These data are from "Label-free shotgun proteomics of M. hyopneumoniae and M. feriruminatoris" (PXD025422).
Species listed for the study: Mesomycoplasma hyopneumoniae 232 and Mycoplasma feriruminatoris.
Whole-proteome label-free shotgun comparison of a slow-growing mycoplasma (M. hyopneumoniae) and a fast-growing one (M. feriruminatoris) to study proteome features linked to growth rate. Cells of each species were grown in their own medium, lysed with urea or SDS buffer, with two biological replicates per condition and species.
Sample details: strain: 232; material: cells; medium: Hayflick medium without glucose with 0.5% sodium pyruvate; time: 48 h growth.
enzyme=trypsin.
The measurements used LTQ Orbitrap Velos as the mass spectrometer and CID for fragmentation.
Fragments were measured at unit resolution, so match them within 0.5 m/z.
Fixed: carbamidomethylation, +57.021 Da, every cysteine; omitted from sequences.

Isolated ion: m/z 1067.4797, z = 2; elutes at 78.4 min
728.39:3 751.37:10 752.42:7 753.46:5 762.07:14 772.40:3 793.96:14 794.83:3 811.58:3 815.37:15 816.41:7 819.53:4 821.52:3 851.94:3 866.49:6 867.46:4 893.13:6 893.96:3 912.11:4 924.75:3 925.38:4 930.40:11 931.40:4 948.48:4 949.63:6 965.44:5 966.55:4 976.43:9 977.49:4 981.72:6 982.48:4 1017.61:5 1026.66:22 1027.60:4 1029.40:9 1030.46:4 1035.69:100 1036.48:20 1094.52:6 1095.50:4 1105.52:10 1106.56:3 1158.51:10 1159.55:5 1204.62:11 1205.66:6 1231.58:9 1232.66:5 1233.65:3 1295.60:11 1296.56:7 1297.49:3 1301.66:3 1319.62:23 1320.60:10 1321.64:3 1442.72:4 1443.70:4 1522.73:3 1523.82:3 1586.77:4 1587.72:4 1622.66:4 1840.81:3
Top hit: ATLFDGSFHEVDSSEM(ox)AFK [99%]
Modifications: oxidation on M16; Formula: C94H136N22O33S; Calculated monoisotopic mass: 2132.9361 Da; Error: +4.1 ppm; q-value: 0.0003; Organism: Mesomycoplasma hyopneumoniae; Measured neutral mass: 2132.945 Da; Order taken from the database: A1-D5, G6-S7, S14-E15, M16-A17, F18-K19
Fragment annotation:
- 728.39: y6+
- 793.96: y14++
- 815.37: y7+
- 816.41: y7+ isotope
- 821.52: b8-H2O+
- 930.40: y8+
- 931.40: y8+ isotope
- 948.48: a9+
- 976.43: b9+
- 977.49: b9+ isotope
- 1029.40: y9+
- 1030.46: y9+ isotope
- 1105.52: b10+
- 1106.56: b10+ isotope
- 1158.51: y10+
- 1159.55: y10+ isotope
- 1204.62: b11+
- 1205.66: b11+ isotope
- 1295.60: y11+
- 1296.56: y11+ isotope
- 1301.66: b12-H2O+
- 1319.62: b12+
- 1320.60: b12+ isotope
- 1442.72: y12+
- 1443.70: y12+ isotope
- 1586.77: y14+
- 1587.72: y14+ isotope
- 1622.66: b15+
- 1840.81: b17+